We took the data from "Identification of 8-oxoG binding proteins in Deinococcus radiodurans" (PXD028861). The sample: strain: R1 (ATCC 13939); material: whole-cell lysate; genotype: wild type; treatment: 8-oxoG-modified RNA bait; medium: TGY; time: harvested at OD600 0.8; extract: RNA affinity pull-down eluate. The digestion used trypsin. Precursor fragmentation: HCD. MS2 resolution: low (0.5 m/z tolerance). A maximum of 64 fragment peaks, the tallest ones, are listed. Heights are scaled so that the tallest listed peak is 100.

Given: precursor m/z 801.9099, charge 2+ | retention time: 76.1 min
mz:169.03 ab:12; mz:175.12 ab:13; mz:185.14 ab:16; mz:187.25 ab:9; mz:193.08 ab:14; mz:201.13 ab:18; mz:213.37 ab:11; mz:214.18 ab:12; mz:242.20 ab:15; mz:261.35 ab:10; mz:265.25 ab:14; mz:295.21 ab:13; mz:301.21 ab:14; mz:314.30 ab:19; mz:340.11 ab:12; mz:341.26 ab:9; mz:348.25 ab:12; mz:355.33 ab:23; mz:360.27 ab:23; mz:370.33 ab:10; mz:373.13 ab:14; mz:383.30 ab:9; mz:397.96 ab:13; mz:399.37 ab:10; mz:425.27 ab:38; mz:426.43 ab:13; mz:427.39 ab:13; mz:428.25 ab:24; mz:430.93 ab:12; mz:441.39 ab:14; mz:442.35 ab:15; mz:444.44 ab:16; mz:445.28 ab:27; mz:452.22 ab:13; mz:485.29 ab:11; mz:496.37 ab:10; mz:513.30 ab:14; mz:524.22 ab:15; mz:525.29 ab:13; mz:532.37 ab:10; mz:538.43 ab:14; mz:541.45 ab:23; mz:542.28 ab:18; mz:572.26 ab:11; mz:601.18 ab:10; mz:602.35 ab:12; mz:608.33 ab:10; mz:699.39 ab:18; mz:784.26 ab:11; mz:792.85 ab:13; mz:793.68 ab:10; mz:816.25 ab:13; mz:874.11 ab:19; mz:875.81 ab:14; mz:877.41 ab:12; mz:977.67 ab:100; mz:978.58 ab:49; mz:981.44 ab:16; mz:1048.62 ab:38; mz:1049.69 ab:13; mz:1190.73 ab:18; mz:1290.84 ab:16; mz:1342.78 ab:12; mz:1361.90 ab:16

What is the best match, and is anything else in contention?
QIAELAPGDLAGYER, probability 0.99

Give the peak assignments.
175.12 = y1, 214.18 = a2, 242.20 = b2, 295.21 = b3-18, 425.27 = b4-17, 426.43 = b4-17 iso1, 442.35 = b4, 524.22 = y4, 538.43 = b5-17, 608.33 = b6-18, 877.41 = b9-18, 977.67 = y9, 978.58 = y9 iso1, 1048.62 = y10, 1049.69 = y10 iso1, 1290.84 = y12, 1361.90 = y13

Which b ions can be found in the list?
b2 and b4.